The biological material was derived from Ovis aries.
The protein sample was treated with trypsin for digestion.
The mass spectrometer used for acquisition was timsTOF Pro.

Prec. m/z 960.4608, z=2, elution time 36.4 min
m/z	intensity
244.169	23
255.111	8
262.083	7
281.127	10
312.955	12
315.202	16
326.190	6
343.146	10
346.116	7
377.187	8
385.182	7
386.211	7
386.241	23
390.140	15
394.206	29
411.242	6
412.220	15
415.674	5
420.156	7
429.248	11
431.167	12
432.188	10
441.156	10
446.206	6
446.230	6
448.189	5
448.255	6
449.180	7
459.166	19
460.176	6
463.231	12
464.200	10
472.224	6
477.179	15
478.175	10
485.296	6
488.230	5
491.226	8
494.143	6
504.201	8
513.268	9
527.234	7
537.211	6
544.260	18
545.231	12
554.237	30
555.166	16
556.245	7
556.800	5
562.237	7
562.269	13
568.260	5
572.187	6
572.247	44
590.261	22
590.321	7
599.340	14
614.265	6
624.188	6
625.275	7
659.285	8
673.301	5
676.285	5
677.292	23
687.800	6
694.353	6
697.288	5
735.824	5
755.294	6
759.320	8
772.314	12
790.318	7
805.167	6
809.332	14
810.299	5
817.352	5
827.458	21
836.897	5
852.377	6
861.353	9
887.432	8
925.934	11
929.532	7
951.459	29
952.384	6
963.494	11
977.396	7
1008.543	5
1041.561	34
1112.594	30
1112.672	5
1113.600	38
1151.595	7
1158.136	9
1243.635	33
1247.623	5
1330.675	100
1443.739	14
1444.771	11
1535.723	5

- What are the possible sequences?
  AGTC[Carbamidomethyl]SISMADVDLNVAAPK - very high

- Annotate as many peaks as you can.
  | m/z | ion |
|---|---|
| 244.17 | y2 |
| 315.20 | y3 |
| 386.24 | y4 |
| 599.34 | y6 |
| 827.46 | y8 |
| 1041.56 | y10 |
| 1112.59 | y11 |
| 556.80 | y11++ |
| 1243.64 | y12 |
| 1330.68 | y13 |
| 1443.74 | y14 |
| 390.14 | b4 |
| 477.18 | b5 |
| 590.26 | b6 |
| 677.29 | b7 |
| 836.90 | y16-H2O++ |
| 887.43 | y17-H2O++ |
| 459.17 | b5-H2O |
| 572.25 | b6-H2O |
| 659.29 | b7-H2O |
| 790.32 | b8-H2O |
| 861.35 | b9-H2O |
| 449.18 | a5 |
| 562.27 | a6 |
| 951.46 | p-H2O++ |
| 448.19 | int C[Carbamidomethyl]SIS |
| 1113.60 | y11 M+1 |

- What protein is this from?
  PDZ domain-containing protein (JEQ12_011133, A0A835ZU67), residues 610 to 628; the same sequence is also encoded elsewhere (other genes: 1).